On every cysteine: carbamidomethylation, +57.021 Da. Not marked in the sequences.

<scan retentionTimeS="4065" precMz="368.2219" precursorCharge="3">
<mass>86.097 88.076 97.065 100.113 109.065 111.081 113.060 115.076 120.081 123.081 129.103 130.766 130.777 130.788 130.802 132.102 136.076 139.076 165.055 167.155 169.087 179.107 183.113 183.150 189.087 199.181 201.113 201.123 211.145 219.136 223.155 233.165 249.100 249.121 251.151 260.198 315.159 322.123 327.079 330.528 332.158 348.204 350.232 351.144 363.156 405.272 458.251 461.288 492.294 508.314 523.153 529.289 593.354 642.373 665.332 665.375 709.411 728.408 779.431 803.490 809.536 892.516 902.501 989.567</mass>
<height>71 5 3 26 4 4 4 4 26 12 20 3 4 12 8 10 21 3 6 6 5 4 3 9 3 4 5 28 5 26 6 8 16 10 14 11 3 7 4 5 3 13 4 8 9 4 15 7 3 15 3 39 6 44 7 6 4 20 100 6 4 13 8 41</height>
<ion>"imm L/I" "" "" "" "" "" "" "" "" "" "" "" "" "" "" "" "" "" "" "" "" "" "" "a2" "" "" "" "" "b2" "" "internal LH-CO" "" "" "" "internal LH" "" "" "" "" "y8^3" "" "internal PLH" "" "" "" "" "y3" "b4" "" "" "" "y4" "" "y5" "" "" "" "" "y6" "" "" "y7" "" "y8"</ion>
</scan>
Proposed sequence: LPLHIAPRW
Confidence in the match: 99%
Mods: none | Chemical formula: C54H83N15O10 | Monoisotopic mass: 1101.6447 Da | Mass error: -0.8 ppm | Intensity explained: 47% | Protein: E3 ubiquitin-protein ligase ZNRF1 (ZNRF1, Q8ND25) | Protein positions: 128-136 | Species: Homo sapiens

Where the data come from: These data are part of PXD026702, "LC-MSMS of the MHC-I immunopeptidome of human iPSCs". Sample organism: Homo sapiens. Conditions of this sample: strain: Fibro-iPSC; material: cells; treatment: interferon gamma; dose: 40 ng/mL; time: 72 hours; extract: MHC class I immunoprecipitation (W6/32). No enzymatic digestion preceded the measurement of these peptides. What were the spectra measured on? Q Exactive HF.